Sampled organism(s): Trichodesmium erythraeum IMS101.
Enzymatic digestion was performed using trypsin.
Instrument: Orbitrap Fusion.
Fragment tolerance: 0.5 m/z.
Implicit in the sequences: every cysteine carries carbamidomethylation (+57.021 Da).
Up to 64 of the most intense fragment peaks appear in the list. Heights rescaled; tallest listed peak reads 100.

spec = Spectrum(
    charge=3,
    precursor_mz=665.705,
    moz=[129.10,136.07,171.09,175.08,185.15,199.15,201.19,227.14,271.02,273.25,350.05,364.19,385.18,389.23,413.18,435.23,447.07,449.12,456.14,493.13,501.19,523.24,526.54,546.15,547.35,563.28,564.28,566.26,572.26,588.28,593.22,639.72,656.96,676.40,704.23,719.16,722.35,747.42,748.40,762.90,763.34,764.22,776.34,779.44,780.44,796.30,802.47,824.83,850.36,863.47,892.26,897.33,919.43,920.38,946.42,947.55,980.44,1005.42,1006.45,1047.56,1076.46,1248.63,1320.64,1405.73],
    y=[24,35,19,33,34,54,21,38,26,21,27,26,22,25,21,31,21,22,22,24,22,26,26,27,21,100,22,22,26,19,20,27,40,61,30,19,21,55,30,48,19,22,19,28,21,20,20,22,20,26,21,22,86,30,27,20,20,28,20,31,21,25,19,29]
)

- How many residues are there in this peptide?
  Number of residues: 18.

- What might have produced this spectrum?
  ILLIHTEQGAGDAIQFIR 99%

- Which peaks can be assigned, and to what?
  y1: 175.08
a2: 199.15
b2: 227.14
y3: 435.23
y4: 563.28
y4 isotope: 564.28
b5-H2O: 572.26
y11²⁺: 588.28
y5: 676.40
y6: 747.42
y6 isotope: 748.40
y14-H2O²⁺: 762.90
b7-H2O: 802.47
y8: 919.43
y8 isotope: 920.38
b9: 1005.42
b9 isotope: 1006.45
y10: 1047.56
b10: 1076.46
b12: 1248.63
y13: 1405.73

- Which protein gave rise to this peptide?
  TPR repeat (Tery_3075, Q10ZV7), residues 519 to 536.

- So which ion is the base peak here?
  At m/z 563.28 the ion is y4, which denotes the last 4 residues (QFIR), charge 1+.

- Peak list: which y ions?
  y1, y3, y4, y5, y6, y8, y10, y11 and y13.